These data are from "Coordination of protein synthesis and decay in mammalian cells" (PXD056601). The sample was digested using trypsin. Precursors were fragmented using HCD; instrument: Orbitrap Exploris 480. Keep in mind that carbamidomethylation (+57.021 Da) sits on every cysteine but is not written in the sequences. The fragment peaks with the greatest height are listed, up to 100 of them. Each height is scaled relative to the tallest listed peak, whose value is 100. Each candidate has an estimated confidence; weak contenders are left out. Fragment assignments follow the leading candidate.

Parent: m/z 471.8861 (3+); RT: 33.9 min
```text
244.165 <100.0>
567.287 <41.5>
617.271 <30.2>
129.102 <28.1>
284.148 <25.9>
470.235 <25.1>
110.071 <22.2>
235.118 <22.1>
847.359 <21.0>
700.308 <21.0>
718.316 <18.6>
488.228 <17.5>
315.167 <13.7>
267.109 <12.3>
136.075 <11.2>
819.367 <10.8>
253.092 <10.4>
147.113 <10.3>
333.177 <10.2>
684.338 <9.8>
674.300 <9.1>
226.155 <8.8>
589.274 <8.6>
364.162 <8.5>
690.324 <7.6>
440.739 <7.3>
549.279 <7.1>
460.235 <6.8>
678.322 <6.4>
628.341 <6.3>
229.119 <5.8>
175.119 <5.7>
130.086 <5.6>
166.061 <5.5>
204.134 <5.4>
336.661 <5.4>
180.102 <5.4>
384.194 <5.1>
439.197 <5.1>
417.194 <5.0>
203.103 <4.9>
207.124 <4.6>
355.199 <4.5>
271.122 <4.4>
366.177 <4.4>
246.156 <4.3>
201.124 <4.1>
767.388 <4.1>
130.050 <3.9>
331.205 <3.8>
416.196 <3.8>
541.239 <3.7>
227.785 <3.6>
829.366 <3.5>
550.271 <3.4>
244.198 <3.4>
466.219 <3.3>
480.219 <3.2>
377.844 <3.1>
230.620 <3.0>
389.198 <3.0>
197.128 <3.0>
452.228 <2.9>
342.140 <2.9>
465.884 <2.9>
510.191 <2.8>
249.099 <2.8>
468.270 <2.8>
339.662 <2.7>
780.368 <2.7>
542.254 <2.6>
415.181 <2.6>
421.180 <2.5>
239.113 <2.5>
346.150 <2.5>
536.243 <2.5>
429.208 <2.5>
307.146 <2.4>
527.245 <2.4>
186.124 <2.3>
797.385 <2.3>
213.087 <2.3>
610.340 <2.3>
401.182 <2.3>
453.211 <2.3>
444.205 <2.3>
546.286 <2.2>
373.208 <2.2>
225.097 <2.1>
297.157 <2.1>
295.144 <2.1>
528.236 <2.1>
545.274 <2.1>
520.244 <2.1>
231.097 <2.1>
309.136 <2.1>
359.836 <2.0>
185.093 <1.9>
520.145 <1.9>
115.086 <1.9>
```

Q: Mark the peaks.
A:
147.113  y1+
204.134  y2+
333.177  y3+
470.235  y4+
567.287  y5+
284.148  y5++
797.385  y7+
417.194  b3+
488.228  b4+
617.271  b5+
309.136  b5++
718.316  b6+
847.359  b7+
541.239  b9++
129.102  y1-H2O+
130.086  y1-NH3+
186.124  y2-H2O+
315.167  y3-H2O+
452.228  y4-H2O+
453.211  y4-NH3+
549.279  y5-H2O+
678.322  y6-H2O+
339.662  y6-H2O++
271.122  b2-NH3+
700.308  b6-H2O+
415.181  b7-H2O++
389.198  a3+
460.235  a4+
589.274  a5+
690.324  a6+
819.367  a7+
465.884  p-H2O+++
203.103  int ET-CO
207.124  int PH-CO
213.087  int ET-H2O
231.097  int ET
235.118  int PH
239.113  int HE-CO
249.099  int HE-H2O
267.109  int HE
346.150  int EPH-H2O
364.162  int EPH
421.180  int PHEG
110.071  imm. H
466.219  p-H2O+++ isotope

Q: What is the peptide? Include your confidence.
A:
- MREAETEPHEGK	99%

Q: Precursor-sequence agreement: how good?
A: Calculated m/z 471.8858 implies an error of +0.7 ppm.

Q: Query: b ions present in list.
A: b3, b4, b5, b6, b7 and b9.

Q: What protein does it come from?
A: Protein BUD31 homolog (Bud31, Q6PGH1), residues 29 to 40.